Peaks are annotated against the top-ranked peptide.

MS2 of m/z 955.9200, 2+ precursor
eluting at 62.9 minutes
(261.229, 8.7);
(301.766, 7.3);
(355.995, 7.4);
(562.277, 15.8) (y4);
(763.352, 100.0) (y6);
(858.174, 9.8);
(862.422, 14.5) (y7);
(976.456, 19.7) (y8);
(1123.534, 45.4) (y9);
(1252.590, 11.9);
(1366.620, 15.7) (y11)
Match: VNDESNEFNVSNC(cam)QVR
Certainty: 0.90
Theoretical neutral mass: 1909.8225 Da
Mass error: +1.6 ppm
Bonds covered: 6 of 15
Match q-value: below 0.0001
From protein: Alanine--tRNA ligase, cytoplasmic (aars-2, O01541)
Location: 555-570
Species: Caenorhabditis elegans

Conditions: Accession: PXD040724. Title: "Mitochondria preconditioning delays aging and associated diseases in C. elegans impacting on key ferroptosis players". The material is from Caenorhabditis elegans. Sample conditions: material: whole worms; extract: tryptic digest of worm lysate. Digestion: trypsin. Acquired on Q Exactive.